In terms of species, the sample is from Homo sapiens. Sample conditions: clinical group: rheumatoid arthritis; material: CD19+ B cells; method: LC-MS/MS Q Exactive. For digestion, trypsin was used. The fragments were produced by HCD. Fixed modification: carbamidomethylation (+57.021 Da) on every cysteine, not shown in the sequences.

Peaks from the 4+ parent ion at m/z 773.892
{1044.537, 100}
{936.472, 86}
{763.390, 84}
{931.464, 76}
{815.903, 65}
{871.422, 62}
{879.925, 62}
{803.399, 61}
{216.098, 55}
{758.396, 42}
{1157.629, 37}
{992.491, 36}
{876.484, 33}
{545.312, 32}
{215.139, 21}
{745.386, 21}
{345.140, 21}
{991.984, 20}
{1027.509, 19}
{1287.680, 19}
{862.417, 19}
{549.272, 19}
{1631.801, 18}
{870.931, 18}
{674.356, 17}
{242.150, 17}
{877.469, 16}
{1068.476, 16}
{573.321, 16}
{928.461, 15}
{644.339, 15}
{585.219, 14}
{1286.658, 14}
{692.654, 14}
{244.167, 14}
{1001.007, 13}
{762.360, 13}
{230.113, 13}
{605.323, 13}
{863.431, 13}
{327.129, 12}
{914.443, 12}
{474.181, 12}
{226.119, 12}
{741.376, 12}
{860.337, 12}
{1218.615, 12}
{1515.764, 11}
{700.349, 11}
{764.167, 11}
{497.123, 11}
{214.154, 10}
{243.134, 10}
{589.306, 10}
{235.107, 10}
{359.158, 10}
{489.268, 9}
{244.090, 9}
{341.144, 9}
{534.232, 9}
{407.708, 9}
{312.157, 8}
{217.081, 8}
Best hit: LTKDFSALESQLQDTQELLQEENRQK with an M+1 precursor
Match confidence: fairly high
Modifications: none
Calculated mass: 3090.5469 Da
Share of listed intensity explained: 75%
From protein: Myosin-9 (MYH9, P35579)
Position in protein: 1299-1324
Protein's organism: Homo sapiens
Observed mass: 3091.539 Da (M+1 peak)
Matched peaks: 214.154 -> int. QL-CO | 215.139 -> b2 | 216.098 -> int. SQ | 217.081 -> int. ES | 230.113 -> int. TQ | 235.107 -> int. FS | 242.150 -> int. QL | 243.134 -> int. LE | 244.090 -> int. QD | 327.129 -> int. ESQ-H2O | 345.140 -> int. ESQ | 474.181 -> int. DTQE | 545.312 -> y4 | 605.323 -> b5 | 674.356 -> y5 | 745.386 -> b7-H2O | 758.396 -> y12++ | 763.390 -> b7 | 803.399 -> y6 | 815.903 -> y13++ | 870.931 -> y14-H2O++ | 871.422 -> y14-NH3++ | 876.484 -> b8 | 879.925 -> y14++ | 914.443 -> y7-NH3 | 931.464 -> y7 | 936.472 -> y15++ | 991.984 -> y16-NH3++ | 992.491 -> y16-NH3++ isotope | 1027.509 -> y8-NH3 | 1044.537 -> y8 | 1157.629 -> y9 | 1286.658 -> y10 | 1515.764 -> y12